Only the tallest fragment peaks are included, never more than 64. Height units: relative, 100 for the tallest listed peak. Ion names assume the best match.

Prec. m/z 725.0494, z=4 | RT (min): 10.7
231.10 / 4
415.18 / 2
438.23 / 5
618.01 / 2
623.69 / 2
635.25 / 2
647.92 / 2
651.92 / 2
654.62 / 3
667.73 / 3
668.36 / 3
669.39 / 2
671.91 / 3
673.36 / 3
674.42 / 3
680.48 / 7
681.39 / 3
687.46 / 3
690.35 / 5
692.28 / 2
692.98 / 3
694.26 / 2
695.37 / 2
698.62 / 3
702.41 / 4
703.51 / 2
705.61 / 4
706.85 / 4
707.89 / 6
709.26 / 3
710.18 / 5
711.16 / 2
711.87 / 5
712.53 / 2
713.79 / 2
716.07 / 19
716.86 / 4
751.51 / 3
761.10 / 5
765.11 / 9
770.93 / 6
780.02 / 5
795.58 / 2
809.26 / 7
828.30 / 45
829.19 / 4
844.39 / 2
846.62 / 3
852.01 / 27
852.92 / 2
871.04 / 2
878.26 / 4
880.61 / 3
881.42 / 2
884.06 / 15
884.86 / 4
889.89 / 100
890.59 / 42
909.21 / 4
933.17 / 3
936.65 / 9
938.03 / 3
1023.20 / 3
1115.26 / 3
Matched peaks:
438.23  y3
668.36  y5
780.02  y16++
828.30  y28+++
889.89  y30+++
231.10  b2
884.06  b23++
716.07  y14++ or b7
765.11  y26-NH3+++ or y26-H2O+++
852.01  y18++ or y29+++
Peptide candidates:
  TENAGDQHGGGGGGGSGAAGGGGGENYDDPH(+57.02)K (more likely than not)

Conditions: Organism: Rattus norvegicus. Sample conditions: strain: A10 (ATCC CRL-1476); material: aortic vascular smooth muscle cells; medium: high glucose DMEM with 10% fetal bovine serum; treatment: rabbit serum control pull-down; extract: immunoprecipitate eluate. The peptides come from proteins digested with trypsin. Setup: LTQ Orbitrap Elite, CID. Fragment tolerance: 0.5 m/z.